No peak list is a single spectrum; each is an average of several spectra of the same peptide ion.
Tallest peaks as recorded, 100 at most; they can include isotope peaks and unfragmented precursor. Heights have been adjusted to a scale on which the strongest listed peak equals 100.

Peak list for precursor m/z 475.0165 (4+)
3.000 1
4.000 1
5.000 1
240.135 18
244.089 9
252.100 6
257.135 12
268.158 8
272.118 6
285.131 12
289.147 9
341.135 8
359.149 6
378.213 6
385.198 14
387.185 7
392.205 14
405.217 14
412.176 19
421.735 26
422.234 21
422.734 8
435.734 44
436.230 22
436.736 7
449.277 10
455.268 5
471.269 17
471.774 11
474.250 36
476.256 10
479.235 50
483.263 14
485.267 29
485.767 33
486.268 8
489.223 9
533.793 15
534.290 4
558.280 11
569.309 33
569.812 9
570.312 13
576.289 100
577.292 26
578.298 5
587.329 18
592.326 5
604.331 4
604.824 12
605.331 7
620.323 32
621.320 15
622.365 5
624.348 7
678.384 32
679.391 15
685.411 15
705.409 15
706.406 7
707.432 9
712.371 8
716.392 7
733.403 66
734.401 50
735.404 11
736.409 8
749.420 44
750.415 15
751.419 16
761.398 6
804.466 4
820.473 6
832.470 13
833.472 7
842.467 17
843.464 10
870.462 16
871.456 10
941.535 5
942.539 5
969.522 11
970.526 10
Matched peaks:
y4 392.205
y5 +S 479.235
y6 +P 576.289
y17^3 587.329
b2 +HF 285.131
b4 +VV 483.263
b5 +H 620.323
b6 +L 733.403
b7 +H 870.462
b7^2 435.734
b8 +V 969.522
b8^2 485.267
b9^2 +P 533.793
b10^2 +A 569.309
b11^2 +A 604.824
y6-18 558.280
a2 257.135
a4 455.268
a5 592.326
a6 705.409
a7 842.467
a8 941.535
internal PAA 240.135
internal VPA 268.158
internal PSS 272.118
internal PSSS 359.149
internal LPSS 385.198
internal HVPA 405.217
internal VVHL 449.277
b7^2+i 436.230
b7^2+2i 436.736
b8^2+i 485.767
b8^2+2i 486.268
b9^2+i 534.290
b10^2+i 569.812
y6+i 577.292
y6+2i 578.298
b11^2+i 605.331
b5+i 621.320
a6+i 706.406
b6+i 734.401
b6+2i 735.404
b6+3i 736.409
a7+i 843.464
b7+i 871.456
a8+i 942.539
b8+i 970.526
Top candidate: HFVVHLHVPAALPSSSAK
Confidence in the match: confident
Other candidates: nothing close
PTMs: none; Chemical formula: C88H137N25O22; Theoretical neutral mass: 1896.0370 Da; Bond coverage: 13 of 17

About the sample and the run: The specimen is from Zea mays. Tandem mass spectra were obtained by CID.